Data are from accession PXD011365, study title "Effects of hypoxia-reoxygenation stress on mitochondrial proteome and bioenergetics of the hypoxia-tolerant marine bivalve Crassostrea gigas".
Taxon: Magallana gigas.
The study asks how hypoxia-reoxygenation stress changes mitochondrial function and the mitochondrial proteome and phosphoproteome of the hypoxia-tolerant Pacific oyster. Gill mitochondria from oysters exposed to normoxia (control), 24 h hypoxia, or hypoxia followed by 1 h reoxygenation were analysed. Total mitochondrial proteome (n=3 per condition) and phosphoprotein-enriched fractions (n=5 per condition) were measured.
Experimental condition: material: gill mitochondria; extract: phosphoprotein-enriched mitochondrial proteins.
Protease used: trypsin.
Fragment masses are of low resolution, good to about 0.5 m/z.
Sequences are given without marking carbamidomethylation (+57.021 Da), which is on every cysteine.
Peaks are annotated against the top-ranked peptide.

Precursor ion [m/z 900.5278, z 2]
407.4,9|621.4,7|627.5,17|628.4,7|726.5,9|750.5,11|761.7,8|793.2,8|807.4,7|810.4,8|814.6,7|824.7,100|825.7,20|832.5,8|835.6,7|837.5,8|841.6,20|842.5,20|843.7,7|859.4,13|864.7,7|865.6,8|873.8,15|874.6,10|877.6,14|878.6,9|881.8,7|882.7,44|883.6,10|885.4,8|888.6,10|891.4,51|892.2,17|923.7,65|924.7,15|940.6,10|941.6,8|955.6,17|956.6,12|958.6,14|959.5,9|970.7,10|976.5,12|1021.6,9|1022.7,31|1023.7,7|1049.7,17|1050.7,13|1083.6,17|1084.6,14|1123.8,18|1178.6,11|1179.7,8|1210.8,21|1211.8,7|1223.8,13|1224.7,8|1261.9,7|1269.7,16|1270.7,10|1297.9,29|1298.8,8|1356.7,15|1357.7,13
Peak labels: 824.7 y_7+, 923.7 y_8+ +V, 1022.7 y_9+ +V, 1123.8 y_10+ +T, 1210.8 y_11+ +S, 1297.9 y_12+ +S, 793.2 y_15++ +SSL, 976.5 b_10+, 958.6 b_10-H2O+, 891.4 precursor-H2O++, 825.7 y_7+ M+1, 924.7 y_8+ M+1, 1023.7 y_9+ M+1, 1211.8 y_11+ M+1, 1298.8 y_12+ M+1
Possible identities:
* QSSSLSSTVVPLLLQLK | fairly confident, 90%
Formula: C80H142N20O26
Error: +0.4 ppm
Backbone bonds with an ion: 7 of 16
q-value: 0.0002
Residues whose order the peaks leave open: Q1-S2, S3-L5, P11-K17